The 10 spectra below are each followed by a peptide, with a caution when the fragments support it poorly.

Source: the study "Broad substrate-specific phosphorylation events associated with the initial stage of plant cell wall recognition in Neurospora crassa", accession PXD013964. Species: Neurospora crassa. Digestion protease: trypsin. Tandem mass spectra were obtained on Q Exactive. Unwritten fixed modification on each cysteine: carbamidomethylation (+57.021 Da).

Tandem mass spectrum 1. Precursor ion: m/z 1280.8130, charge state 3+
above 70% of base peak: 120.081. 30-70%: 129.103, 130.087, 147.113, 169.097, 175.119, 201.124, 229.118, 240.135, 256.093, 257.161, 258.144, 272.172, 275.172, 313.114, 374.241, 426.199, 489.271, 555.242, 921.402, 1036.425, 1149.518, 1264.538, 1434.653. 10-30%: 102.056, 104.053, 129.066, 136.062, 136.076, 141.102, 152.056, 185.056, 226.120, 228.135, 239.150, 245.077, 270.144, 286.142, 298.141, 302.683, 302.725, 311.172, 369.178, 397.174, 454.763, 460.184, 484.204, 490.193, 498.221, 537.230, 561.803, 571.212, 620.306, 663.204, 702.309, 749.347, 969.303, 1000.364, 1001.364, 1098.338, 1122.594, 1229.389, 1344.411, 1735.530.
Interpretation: QPS[Phospho]PDHDEEMDDEFGAS[Phospho]DLEGLDIDGDEMDVQK isolated at M+2
Chance of being right: 90%
Assignments:
m/z 147.113: y1
m/z 275.172: y2
m/z 374.241: y3
m/z 489.271: y4
m/z 620.306: y5
m/z 749.347: y6
m/z 921.402: y8
m/z 1036.425: y9
m/z 1149.518: y10
m/z 1264.538: y11
m/z 1434.653: y13
m/z 226.120: b2
m/z 129.103: y1-H2O
m/z 130.087: y1-NH3
m/z 257.161: y2-H2O
m/z 258.144: y2-NH3
m/z 969.303: b8-NH3
m/z 1098.338: b9-NH3
m/z 1229.389: b10-NH3
m/z 1344.411: b11-NH3
m/z 1735.530: b14-NH3
m/z 129.066: int. GA
m/z 201.124: int. DL-CO
m/z 228.135: int. VQ
m/z 229.118: int. DL
m/z 245.077: int. DE
m/z 286.142: int. GLD
m/z 102.056: imm E
m/z 104.053: imm M
m/z 120.081: imm F

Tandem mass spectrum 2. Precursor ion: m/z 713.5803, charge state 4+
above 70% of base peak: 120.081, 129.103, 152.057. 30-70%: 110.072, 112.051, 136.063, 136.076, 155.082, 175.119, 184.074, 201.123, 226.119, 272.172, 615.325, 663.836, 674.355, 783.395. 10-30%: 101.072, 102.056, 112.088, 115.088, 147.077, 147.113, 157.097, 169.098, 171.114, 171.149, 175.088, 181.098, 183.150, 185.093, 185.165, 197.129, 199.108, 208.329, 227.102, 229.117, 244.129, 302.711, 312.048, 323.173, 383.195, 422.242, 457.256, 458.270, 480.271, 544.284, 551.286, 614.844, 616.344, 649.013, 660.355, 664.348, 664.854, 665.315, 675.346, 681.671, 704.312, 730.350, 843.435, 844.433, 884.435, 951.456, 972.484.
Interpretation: AES[Phospho]PPPLPGIDDGMPGPAVELDASPANR isolated at M+1
Chance of being right: 90%
Assignments:
m/z 175.119: y1
m/z 457.256: y4
m/z 544.284: y5
m/z 615.325: y6
m/z 730.350: y7
m/z 843.435: y8
m/z 972.484: y9
m/z 674.355: b7-H3PO4
m/z 102.056: imm E
m/z 112.088: imm R-NH3
m/z 844.433: y8 iso1

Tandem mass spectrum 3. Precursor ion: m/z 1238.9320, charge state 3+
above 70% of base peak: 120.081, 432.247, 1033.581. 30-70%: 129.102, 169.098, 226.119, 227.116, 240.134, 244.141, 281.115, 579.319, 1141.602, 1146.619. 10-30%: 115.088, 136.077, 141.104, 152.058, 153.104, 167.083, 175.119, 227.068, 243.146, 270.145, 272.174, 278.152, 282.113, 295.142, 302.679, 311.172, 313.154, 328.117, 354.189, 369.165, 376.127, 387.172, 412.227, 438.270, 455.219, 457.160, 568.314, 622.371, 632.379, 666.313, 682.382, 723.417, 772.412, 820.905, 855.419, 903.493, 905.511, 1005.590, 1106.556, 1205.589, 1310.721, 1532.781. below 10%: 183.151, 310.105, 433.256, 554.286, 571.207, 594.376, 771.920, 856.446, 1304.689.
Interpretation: SRPAPITIS[Phospho]QPPT[Phospho]PQSSLYPMSAPATGAAVFPSTK isolated at M+1
Chance of being right: 55%
Other contenders: SRPAPITIS[Phospho]QPPTPQSS[Phospho]LYPMSAPATGAAVFPSTK isolated at M+1, 15%; SRPAPITIS[Phospho]QPPTPQS[Phospho]SLYPMSAPATGAAVFPSTK isolated at M+1, 10%
Assignments (best match):
m/z 432.247: y4
m/z 579.319: y5
m/z 1146.619: y12
m/z 1304.689: y14
m/z 1532.781: y16
m/z 244.141: b2
m/z 412.227: b4
m/z 622.371: b6
m/z 723.417: b7
m/z 129.102: y1-H2O
m/z 227.116: b2-NH3
m/z 302.679: b6-H2O(2+)
m/z 1033.581: b10-H3PO4
m/z 594.376: a6
m/z 240.134: int. APA
m/z 270.145: int. PAT
m/z 295.142: int. PQS-H2O
m/z 313.154: int. PQS
m/z 376.127: int. PPT[Phospho]
m/z 387.172: int. PMSA
m/z 120.081: imm F
m/z 136.077: imm Y

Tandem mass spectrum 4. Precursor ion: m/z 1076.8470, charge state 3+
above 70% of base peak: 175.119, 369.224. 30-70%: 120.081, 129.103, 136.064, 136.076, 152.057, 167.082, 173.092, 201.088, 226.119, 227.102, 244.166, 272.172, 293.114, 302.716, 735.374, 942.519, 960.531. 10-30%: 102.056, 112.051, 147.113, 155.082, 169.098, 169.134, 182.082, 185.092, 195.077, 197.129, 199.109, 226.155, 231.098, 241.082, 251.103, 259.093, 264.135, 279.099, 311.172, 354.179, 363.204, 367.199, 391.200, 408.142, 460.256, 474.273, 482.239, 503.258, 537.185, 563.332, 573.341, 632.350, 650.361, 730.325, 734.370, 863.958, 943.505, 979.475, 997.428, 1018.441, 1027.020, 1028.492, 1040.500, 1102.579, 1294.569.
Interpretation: SDPEPQQQSPPLPS[Phospho]PPVLAAAPVNPPS[Phospho]PPR isolated at M+1
Chance of being right: 30%
Other contenders: SDPEPQQQS[Phospho]PPLPSPPVLAAAPVNPPS[Phospho]PPR isolated at M+1, 10%; SDPEPQQQS[Phospho]PPLPS[Phospho]PPVLAAAPVNPPSPPR isolated at M+1, 5%; S[Phospho]DPEPQQQSPPLPSPPVLAAAPVNPPS[Phospho]PPR isolated at M+1, 5%
Assignments (best match):
m/z 175.119: y1
m/z 272.172: y2
m/z 369.224: y3
m/z 730.325: y6
m/z 1040.500: y9
m/z 997.428: b9
m/z 632.350: y6-H3PO4
m/z 942.519: y9-H3PO4
m/z 102.056: imm E

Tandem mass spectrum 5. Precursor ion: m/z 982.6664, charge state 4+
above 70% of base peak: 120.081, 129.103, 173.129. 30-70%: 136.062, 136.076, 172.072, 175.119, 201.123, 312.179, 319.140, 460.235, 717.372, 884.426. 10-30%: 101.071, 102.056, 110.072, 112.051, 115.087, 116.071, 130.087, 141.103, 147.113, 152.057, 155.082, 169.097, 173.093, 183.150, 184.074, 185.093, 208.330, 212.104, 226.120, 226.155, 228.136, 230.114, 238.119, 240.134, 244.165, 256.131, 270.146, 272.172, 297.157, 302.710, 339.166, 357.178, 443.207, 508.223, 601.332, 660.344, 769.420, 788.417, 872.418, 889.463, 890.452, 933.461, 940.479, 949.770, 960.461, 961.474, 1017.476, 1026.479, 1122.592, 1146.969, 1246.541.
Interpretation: SIS[Phospho]SLGNAHQPNFDDEDAAS[Phospho]VSGHNNGGVTAGSIPGMR isolated at M+1
Chance of being right: 35%
Other contenders: SIS[Phospho]SLGNAHQPNFDDEDAASVS[Phospho]GHNNGGVTAGSIPGMR isolated at M+1, 20%; SISS[Phospho]LGNAHQPNFDDEDAAS[Phospho]VSGHNNGGVTAGSIPGMR isolated at M+1, 10%; SISS[Phospho]LGNAHQPNFDDEDAASVS[Phospho]GHNNGGVTAGSIPGMR isolated at M+1, 5%
Assignments (best match):
m/z 175.119: y1
m/z 460.235: y4
m/z 660.344: y6
m/z 717.372: y7
m/z 788.417: y8
m/z 889.463: y9
m/z 201.123: b2
m/z 443.207: y4-NH3
m/z 872.418: y9-NH3
m/z 961.474: y21-H3PO4(2+)
m/z 270.146: b3-H3PO4
m/z 357.178: b4-H3PO4
m/z 173.129: a2
m/z 212.104: int. TAG-H2O
m/z 230.114: int. TAG
m/z 101.071: imm Q
m/z 102.056: imm E
m/z 110.072: imm H
m/z 120.081: imm F

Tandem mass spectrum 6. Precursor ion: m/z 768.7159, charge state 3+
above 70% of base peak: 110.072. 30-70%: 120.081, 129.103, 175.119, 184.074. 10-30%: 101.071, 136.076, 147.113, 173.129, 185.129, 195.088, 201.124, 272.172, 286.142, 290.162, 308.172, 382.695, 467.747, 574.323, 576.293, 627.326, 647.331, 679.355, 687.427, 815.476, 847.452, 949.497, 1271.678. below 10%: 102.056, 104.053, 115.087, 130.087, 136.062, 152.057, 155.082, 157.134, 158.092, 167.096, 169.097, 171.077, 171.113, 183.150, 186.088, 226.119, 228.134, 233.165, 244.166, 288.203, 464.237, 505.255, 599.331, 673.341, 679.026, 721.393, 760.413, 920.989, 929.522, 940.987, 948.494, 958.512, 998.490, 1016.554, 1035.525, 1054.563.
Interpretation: LGHGSSLRGS[Phospho]PSASNGAGQTLLR isolated at M+1
Chance of being right: 70%
Other contenders: LGHGSS[Phospho]LRGSPSASNGAGQTLLR isolated at M+1, 10%; LGHGS[Phospho]SLRGSPSASNGAGQTLLR isolated at M+1, 5%
Assignments (best match):
m/z 175.119: y1
m/z 288.203: y2
m/z 687.427: y6
m/z 815.476: y8
m/z 929.522: y9
m/z 1016.554: y10
m/z 1271.678: y13
m/z 998.490: y20(2+)
m/z 171.113: b2
m/z 308.172: b3
m/z 158.092: y1-NH3
m/z 627.326: y13-H2O(2+)
m/z 920.989: y19-H3PO4(2+)
m/z 949.497: y20-H3PO4(2+)
m/z 290.162: b3-H2O
m/z 847.452: b9-H2O
m/z 467.747: b10-H3PO4(2+)
m/z 186.088: int. GAG
m/z 101.071: imm Q
m/z 110.072: imm H

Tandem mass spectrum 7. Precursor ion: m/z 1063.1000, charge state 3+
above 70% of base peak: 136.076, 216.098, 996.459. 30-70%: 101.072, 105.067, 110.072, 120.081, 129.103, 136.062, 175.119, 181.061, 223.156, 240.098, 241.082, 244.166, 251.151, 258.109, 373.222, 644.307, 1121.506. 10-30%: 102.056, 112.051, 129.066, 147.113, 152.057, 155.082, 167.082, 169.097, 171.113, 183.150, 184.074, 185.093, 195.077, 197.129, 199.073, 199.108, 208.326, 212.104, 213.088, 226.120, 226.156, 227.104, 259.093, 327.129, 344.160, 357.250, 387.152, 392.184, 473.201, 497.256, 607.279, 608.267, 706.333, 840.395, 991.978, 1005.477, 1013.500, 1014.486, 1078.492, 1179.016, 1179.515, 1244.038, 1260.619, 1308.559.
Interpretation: SQQEEEDSYPSELYDMYGGPGPNRNS[Phospho]R isolated at M+2
Chance of being right: 90%
Assignments:
m/z 175.119: y1
m/z 216.098: b2
m/z 344.160: b3
m/z 473.201: b4
m/z 497.256: y10-H3PO4(2+)
m/z 644.307: y12-H3PO4(2+)
m/z 996.459: y18-H3PO4(2+)
m/z 1121.506: y20-H3PO4(2+)
m/z 1179.016: y21-H3PO4(2+)
m/z 199.073: b2-NH3
m/z 327.129: b3-NH3
m/z 212.104: int. GGP
m/z 387.152: int. QEE
m/z 392.184: int. LYD
m/z 101.072: imm Q
m/z 102.056: imm E
m/z 136.076: imm Y
m/z 1179.515: y21-H3PO4(2+) iso1

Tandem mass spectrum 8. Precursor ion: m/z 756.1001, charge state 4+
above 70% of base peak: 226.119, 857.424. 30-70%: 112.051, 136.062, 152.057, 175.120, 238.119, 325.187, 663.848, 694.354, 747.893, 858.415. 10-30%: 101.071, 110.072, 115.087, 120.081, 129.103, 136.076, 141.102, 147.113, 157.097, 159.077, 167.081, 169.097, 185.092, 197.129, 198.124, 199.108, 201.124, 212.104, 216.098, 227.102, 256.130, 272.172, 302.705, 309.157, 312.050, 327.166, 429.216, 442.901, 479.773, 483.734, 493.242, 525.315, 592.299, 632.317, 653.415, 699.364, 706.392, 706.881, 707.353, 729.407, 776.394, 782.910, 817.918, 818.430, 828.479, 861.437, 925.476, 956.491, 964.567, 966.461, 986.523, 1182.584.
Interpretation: PSATTASTNGANGASAS[Phospho]PAPGNLSANDNIRR isolated at M+1
Chance of being right: 80%
Assignments:
m/z 175.120: y1
m/z 663.848: y12(2+)
m/z 442.901: y12(3+)
m/z 699.364: y13(2+)
m/z 747.893: y14(2+)
m/z 185.092: b2
m/z 256.130: b3
m/z 817.918: y16-H3PO4(2+)
m/z 861.437: y17-H3PO4(2+)
m/z 925.476: y19-H3PO4(2+)
m/z 167.081: b2-H2O
m/z 238.119: b3-H2O
m/z 157.097: a2
m/z 216.098: int. GAS
m/z 226.119: int. APG

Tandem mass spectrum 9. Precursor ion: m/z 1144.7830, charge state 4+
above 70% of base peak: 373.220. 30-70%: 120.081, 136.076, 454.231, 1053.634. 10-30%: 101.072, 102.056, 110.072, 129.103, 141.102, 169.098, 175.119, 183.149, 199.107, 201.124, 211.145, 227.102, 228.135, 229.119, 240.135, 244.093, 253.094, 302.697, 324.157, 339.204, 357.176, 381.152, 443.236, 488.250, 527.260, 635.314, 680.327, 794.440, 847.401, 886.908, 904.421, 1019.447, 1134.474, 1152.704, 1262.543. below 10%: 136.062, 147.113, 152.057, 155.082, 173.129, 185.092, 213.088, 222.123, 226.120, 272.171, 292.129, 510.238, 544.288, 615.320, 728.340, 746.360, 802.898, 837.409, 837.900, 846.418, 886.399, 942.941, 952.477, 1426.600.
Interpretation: DHQLS[Phospho]HKASQETFISLVQLDPEPIQDLYQDDGPDFDPTR isolated at M+1
Chance of being right: 50%
Other contenders: DHQLSHKAS[Phospho]QETFISLVQLDPEPIQDLYQDDGPDFDPTR isolated at M+1, 20%; DHQLSHKASQET[Phospho]FISLVQLDPEPIQDLYQDDGPDFDPTR isolated at M+1, 15%
Assignments (best match):
m/z 175.119: y1
m/z 373.220: y3
m/z 488.250: y4
m/z 635.314: y5
m/z 847.401: y7
m/z 904.421: y8
m/z 1019.447: y9
m/z 1134.474: y10
m/z 1262.543: y11
m/z 253.094: b2
m/z 381.152: b3
m/z 886.399: y8-H2O
m/z 746.360: b13-H3PO4(2+)
m/z 802.898: b14-H3PO4(2+)
m/z 846.418: b15-H3PO4(2+)
m/z 942.941: b16-H2O(2+)
m/z 952.477: b17-H3PO4(2+)
m/z 324.157: int. PEP
m/z 339.204: int. PIQ
m/z 357.176: int. QLD
m/z 454.231: int. QLDP
m/z 680.327: int. PEPIQD
m/z 101.072: imm Q
m/z 102.056: imm E
m/z 110.072: imm H
m/z 120.081: imm F
m/z 136.076: imm Y

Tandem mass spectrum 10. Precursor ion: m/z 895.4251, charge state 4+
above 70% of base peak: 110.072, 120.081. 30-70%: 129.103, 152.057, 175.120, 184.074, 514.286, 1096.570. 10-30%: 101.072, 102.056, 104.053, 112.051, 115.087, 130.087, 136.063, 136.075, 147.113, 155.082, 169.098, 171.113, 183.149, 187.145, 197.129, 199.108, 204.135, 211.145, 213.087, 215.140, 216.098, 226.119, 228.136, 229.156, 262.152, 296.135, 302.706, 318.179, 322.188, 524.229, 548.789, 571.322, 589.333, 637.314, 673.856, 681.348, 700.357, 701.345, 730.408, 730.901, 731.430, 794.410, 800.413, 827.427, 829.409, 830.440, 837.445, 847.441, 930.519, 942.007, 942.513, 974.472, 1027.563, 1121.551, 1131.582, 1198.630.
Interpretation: ASHPSLPHPPM[Oxidation]S[Phospho]PSSSSAISTGGLGGGPPMLSALNGK isolated at M+1
Chance of being right: 45%
Other contenders: ASHPSLPHPPM[Oxidation]SPSSSS[Phospho]AISTGGLGGGPPMLSALNGK isolated at M+1, 10%; ASHPSLPHPPM[Oxidation]SPSSSSAIS[Phospho]TGGLGGGPPMLSALNGK isolated at M+1, 10%; ASHPSLPHPPM[Oxidation]SPS[Phospho]SSSAISTGGLGGGPPMLSALNGK isolated at M+1, 5%
Assignments (best match):
m/z 147.113: y1
m/z 204.135: y2
m/z 318.179: y3
m/z 589.333: y6
m/z 930.519: y9
m/z 1027.563: y10
m/z 514.286: y10(2+)
m/z 1198.630: y13
m/z 296.135: b3
m/z 827.427: b8
m/z 129.103: y1-H2O
m/z 130.087: y1-NH3
m/z 571.322: y6-H2O
m/z 216.098: int. TGG
m/z 228.136: int. GGL
m/z 104.053: imm M
m/z 110.072: imm H